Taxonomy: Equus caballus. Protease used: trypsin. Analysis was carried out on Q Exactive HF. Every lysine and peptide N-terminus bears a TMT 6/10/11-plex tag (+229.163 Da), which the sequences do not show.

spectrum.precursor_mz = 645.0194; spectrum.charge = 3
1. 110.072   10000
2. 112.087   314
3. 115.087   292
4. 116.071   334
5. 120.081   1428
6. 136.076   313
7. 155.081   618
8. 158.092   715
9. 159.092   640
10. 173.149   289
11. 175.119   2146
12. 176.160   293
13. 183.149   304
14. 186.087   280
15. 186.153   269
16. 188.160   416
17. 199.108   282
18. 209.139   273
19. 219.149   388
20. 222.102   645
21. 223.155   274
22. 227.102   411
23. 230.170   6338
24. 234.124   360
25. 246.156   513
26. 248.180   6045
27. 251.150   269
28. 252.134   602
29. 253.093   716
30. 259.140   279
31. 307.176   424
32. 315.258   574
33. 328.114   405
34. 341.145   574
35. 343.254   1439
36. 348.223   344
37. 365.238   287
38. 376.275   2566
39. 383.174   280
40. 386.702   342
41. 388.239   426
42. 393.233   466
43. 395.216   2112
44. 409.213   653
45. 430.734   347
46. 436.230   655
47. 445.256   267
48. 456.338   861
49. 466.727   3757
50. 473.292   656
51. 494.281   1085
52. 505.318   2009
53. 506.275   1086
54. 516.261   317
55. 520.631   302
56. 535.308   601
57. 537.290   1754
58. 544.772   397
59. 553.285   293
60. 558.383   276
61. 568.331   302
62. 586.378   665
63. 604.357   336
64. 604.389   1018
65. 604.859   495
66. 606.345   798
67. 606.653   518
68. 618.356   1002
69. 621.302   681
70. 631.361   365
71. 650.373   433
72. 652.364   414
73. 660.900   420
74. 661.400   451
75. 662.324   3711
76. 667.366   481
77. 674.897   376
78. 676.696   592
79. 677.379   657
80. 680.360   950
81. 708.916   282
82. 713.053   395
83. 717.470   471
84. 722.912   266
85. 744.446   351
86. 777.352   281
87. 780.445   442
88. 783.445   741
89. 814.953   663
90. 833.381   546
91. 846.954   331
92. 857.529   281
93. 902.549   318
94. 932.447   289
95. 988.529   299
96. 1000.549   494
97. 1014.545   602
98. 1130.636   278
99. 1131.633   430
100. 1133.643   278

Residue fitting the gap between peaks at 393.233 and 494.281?
Measured gap 101.048 versus residue mass 101.048: a match to threonine (T).

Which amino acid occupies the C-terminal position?
Lysine [K].

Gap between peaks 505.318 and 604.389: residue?
It works out to 99.071, which fits valine (V) (residue mass 99.068).

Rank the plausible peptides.
YTWHDVGQLVEK [very strong, 99%]

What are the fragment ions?
110.072 [imm. H], 136.076 [imm. Y], 159.092 [imm. W], 230.170 [tag ion], 365.238 [a1], 376.275 [y1], 393.233 [b1], 409.213 [b4(2+)], 466.727 [b5(2+)], 494.281 [b2], 505.318 [y2], 516.261 [b6(2+)], 544.772 [b7(2+)], 586.378 [y3-H2O], 604.389 [y3], 618.356 [y9-H2O(2+)], 652.364 [a3], 680.360 [b3], 717.470 [y4], 902.549 [y6], 932.447 [b5]